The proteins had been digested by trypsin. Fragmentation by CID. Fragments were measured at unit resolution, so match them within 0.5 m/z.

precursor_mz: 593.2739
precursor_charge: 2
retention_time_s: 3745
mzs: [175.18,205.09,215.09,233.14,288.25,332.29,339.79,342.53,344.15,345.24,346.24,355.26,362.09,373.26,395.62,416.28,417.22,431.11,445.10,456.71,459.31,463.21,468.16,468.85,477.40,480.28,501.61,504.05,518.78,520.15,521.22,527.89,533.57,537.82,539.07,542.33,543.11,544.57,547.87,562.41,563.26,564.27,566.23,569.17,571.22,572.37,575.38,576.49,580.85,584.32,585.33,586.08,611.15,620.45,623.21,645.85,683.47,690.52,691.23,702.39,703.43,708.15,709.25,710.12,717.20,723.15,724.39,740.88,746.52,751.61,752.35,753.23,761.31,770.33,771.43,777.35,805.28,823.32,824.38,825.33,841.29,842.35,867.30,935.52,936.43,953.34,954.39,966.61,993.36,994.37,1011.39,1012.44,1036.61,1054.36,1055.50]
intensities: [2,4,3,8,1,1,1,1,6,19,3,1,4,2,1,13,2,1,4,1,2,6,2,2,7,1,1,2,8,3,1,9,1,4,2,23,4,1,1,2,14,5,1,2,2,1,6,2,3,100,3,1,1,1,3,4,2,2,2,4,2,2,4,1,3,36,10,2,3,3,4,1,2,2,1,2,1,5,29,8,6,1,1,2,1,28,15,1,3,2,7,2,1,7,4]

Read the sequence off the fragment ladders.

A neutral mass of 1184.533 Da follows from the precursor at m/z 593.2739 with charge 2+.

Series: y; read from: C-terminus; start: water plus a proton (19.018):
y1 175.18: +156.16 = R
y3 345.24: +170.06 = a mass that would fit A + V, or G + L/I
y4 416.28: +71.04 = A
y5 563.26: +146.98 = F
y6 723.15: +159.89 = C(+57.02)
y7 824.38: +101.23 = T
y8 953.34: +128.96 = E
y9 1054.36: +101.02 = T
Delta mass, final y ion to intact peptide (MH+): 131.18 = M

b ions in order from the N-terminus, measured from a proton (1.007):
b2 233.14: +232.13 = a mass that would fit M + T
b3 362.09: +128.95 = E
b4 463.21: +101.12 = T
b5 623.21: +160.00 = C(+57.02)
b6 770.33: +147.12 = F
b7 841.29: +70.96 = A
b9 1011.39: +170.10 = a mass that would fit A + V, or G + L/I
What remains between the final b ion and the whole peptide (MH+, less water)? 156.14 = R

Combined: MTETC(cam)FA(170.10 Da)R. These steps give only the mass of each gap.

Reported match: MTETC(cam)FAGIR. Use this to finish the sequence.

- GI: calculated 170.106, observed 170.10
Whole peptide: calculated 1184.532 Da, measured 1184.533.

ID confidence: 99%
Marked peaks: 175.18 y_1, 205.09 a_2, 215.09 b_2-18, 233.14 b_2, 344.15 b_3-18, 345.24 y_3, 362.09 b_3, 416.28 y_4, 417.22 y_4 M+1, 445.10 b_4-18, 463.21 b_4, 527.89 y_9^2, 563.26 y_5, 564.27 y_5 M+1, 584.32 precursor-18^2, 623.21 b_5, 723.15 y_6, 752.35 b_6-18, 753.23 b_6-18 M+1, 770.33 b_6, 771.43 b_6 M+1, 823.32 b_7-18, 824.38 y_7, 825.33 y_7 M+1, 841.29 b_7, 842.35 b_7 M+1, 935.52 y_8-18, 953.34 y_8, 954.39 y_8 M+1, 993.36 b_9-18, 994.37 b_9-18 M+1, 1011.39 b_9, 1012.44 b_9 M+1, 1054.36 y_9, 1055.50 y_9 M+1